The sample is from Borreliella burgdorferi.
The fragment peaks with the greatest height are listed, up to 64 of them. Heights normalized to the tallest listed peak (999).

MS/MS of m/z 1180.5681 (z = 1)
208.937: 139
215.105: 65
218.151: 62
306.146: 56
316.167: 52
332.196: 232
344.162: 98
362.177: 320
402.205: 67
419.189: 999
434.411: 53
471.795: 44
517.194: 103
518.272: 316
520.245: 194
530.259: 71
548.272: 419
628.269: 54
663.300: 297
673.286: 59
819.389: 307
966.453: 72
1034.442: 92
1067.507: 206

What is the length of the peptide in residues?
11 residues in total.

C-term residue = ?
Residue: methionine (M).

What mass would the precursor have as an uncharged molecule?
Mass (neutral) 1179.561 Da, computed as (m/z − 1.00728) × 1.

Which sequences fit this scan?
IAFAN[Deamidated]N[Deamidated]VSVPM[Oxidation]
How sure: 98%

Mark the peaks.
548.272 [y5], 362.177 [y3], 518.272 [b5], 819.389 [b8], 663.300 [y6], 332.196 [b3], 1067.507 [y10], 344.162 [y3-H2O], 530.259 [y5-H2O], 215.105 [int(N[Deamidated]V)]

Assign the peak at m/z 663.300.
The peak at m/z 663.300 comes from y6, that is, the last 6 residues (NVSVPM), charge 1+.

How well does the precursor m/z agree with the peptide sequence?
The error is +10.7 ppm relative to the theoretical m/z of 1180.5555.